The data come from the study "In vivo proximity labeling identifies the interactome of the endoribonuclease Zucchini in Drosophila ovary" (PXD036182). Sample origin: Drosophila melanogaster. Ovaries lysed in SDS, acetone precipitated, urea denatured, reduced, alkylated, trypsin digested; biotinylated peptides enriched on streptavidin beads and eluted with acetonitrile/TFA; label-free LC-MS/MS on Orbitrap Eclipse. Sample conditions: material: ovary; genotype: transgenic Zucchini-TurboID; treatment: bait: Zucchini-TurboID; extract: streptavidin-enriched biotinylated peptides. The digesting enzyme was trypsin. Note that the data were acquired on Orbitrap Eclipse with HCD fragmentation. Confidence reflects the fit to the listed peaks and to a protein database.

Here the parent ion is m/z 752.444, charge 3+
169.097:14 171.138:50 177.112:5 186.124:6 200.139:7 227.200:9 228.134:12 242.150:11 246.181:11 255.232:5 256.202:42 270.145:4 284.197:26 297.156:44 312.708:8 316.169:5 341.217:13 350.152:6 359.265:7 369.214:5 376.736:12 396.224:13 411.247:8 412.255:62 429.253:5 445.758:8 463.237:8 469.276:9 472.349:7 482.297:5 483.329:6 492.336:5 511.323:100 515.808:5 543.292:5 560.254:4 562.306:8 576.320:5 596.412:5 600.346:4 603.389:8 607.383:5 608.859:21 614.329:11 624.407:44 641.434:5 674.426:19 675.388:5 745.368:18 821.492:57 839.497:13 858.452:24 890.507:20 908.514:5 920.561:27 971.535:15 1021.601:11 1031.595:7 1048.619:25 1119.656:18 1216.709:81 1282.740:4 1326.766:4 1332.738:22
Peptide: [Carbamidomethyl]-LLQVLQSSLPAQVFAMLIVK
Estimated confidence: leaning, 75%
Alternatives: none
Observed mass: 2254.310 Da
Explained peaks:
m/z 169.10: int PA
m/z 200.14: int QV-CO
m/z 228.13: int QV
m/z 242.15: int LQ
m/z 246.18: y2
m/z 256.20: a2
m/z 284.20: b2
m/z 297.16: int PAQ
m/z 316.17: int AML
m/z 341.22: int LQV
m/z 350.15: int FAM
m/z 359.27: y3
m/z 369.21: int SLPA
m/z 396.22: int PAQV
m/z 411.25: y7²⁺
m/z 412.26: b3
m/z 429.25: int AMLI
m/z 463.24: int FAML
m/z 469.28: int QVLQ
m/z 472.35: y4
m/z 483.33: a4
m/z 511.32: b4
m/z 543.29: int PAQVF
m/z 596.41: a5
m/z 600.35: y11-NH3²⁺
m/z 603.39: y5
m/z 607.38: b5-NH3
m/z 608.86: y11²⁺
m/z 614.33: int PAQVFA
m/z 624.41: b5
m/z 674.43: y6
m/z 821.49: y7
m/z 839.50: b7
m/z 908.51: b8-H2O
m/z 920.56: y8
m/z 1021.60: b9-H2O
m/z 1031.60: y9-NH3
m/z 1048.62: y9
m/z 1119.66: y10
m/z 1216.71: y11